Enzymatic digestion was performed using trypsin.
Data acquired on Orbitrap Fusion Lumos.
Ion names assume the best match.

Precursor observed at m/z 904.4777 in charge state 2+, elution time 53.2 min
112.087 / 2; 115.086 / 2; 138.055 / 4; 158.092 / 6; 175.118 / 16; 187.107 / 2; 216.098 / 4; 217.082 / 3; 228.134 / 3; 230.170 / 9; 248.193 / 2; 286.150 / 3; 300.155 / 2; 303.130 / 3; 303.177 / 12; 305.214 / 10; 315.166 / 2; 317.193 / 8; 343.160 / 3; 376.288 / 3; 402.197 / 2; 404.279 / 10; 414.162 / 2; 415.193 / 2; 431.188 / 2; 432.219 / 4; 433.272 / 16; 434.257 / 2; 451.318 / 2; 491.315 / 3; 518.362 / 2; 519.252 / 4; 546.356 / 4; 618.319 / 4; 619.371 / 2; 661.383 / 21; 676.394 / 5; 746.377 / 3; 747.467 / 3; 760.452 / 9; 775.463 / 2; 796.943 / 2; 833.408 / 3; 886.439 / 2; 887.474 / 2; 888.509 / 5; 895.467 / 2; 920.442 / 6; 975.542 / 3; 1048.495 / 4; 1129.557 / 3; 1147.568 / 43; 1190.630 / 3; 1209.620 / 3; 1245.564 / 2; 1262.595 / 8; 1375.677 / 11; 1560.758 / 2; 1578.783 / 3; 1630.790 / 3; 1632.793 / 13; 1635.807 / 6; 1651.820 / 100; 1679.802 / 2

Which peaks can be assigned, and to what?
175.12 (y1), 303.18 (y3), 432.22 (y4), 519.25 (y5), 618.32 (y6), 746.38 (y7), 833.41 (y8), 920.44 (y9), 1048.50 (y10), 1147.57 (y11), 1262.60 (y12), 1375.68 (y13), 433.27 (b1), 546.36 (b2), 661.38 (b3), 760.45 (b4), 888.51 (b5), 975.54 (b6), 1190.63 (b8), 158.09 (y1-NH3), 286.15 (y3-NH3), 415.19 (y4-NH3), 1129.56 (y11-H2O), 1245.56 (y12-NH3), 518.36 (a2), 895.47 (parent-H2O++), 187.11 (int. VS), 216.10 (int. QS), 217.08 (int. SE), 228.13 (int. VQ), 303.13 (int. QSS), 315.17 (int. VQS), 343.16 (int. DVQ), 402.20 (int. VQSS), 431.19 (int. QSSQ), 112.09 (imm R-NH3), 305.21 (cleaved tag)

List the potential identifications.
(+304.21)-QLDVQSSQVSEAGR
Estimated confidence: 99%
Runners-up: n/a

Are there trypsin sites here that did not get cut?
Count: 0.

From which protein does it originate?
Zinc finger CCCH domain-containing protein 14 (Zc3h14, Q8BJ05), residues 246 to 259.

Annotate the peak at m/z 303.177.
The signal at m/z 303.177 corresponds to y3, namely the last 3 residues (AGR), charge 1+.

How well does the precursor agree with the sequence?
The m/z should be 904.4771 in theory, so the error is +0.7 ppm.